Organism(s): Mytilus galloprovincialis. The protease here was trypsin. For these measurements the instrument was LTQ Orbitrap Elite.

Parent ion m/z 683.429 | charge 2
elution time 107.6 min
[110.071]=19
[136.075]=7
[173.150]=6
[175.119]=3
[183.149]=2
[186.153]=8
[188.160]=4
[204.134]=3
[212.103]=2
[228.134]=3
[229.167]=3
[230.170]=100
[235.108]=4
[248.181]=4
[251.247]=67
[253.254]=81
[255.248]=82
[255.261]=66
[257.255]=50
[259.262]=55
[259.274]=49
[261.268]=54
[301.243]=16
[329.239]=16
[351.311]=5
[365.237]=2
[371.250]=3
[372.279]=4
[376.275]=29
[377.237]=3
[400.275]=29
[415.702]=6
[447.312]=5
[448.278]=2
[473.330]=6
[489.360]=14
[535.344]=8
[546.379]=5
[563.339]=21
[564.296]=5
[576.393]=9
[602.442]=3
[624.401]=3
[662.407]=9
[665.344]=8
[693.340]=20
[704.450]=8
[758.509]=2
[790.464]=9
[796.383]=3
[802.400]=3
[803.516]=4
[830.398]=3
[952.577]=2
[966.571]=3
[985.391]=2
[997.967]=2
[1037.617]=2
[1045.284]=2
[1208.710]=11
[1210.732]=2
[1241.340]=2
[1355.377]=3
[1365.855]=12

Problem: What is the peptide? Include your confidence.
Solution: [+229.1629]-VAYVQSLK[+229.1629] (secure)

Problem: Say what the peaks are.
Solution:
cleaved tag 230.170
y1 376.275
b2 400.275
b3 563.339
a1 301.243
b1 329.239
y2 489.360
precursor 1365.855
b5 790.464
y3 576.393
b4 662.407
a3 535.344
y4 704.450
Imm-Y 136.075
a2 372.279
y5 803.516
y7 1037.617

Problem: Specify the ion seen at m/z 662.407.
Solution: m/z: 662.407 | Ion: b4 | Description: the first 4 residues (VAYV), charge 1+

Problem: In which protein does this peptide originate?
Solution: Stomatin-like 2-like protein (AM593_06195, A0A3L5TTK6), residues 72 to 79; it is shared, with other genes numbering 1.